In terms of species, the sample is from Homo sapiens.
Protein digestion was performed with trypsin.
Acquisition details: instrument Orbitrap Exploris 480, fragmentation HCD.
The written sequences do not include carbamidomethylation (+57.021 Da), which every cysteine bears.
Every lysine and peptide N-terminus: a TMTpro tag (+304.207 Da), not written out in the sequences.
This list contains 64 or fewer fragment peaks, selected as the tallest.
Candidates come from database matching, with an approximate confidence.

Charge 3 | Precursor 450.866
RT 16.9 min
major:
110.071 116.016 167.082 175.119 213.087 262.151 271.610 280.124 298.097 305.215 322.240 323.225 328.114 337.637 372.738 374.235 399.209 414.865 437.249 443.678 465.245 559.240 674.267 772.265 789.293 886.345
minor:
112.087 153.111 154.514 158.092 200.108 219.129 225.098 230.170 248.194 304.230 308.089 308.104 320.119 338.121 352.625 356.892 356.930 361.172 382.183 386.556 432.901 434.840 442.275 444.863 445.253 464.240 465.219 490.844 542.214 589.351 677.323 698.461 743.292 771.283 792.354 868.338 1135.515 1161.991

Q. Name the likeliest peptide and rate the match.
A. CPN(+0.98)DCHSR
Chance of being right: 99%

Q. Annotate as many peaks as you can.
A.
ion	m/z
y1	175.119
y2	262.151
y3	399.209
y3++	200.108
y4	559.240
y4++	280.124
y5	674.267
y5++	337.637
y6	789.293
y7	886.345
y7++	443.678
b1	465.245
b3	677.323
b4	792.354
y1-NH3	158.092
y3-NH3	382.183
y4-NH3	542.214
y4-NH3++	271.610
y6-H2O	771.283
y6-NH3	772.265
y7-H2O	868.338
a1	437.249
prec-H2O+++	444.863
int. PN(+0.98)	213.087
int. HS	225.098
int. CH	298.097
int. PN(+0.98)D	328.114
immonium H	110.071
immonium R-NH3	112.087
cleaved tag	305.215

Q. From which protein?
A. Tenascin (TNC, P24821), residues 439 to 446.

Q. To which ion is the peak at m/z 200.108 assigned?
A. That peak, m/z 200.108, is y3++: the last 3 residues (HSR), charge 2+.

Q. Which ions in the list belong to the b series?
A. b1, b3 and b4.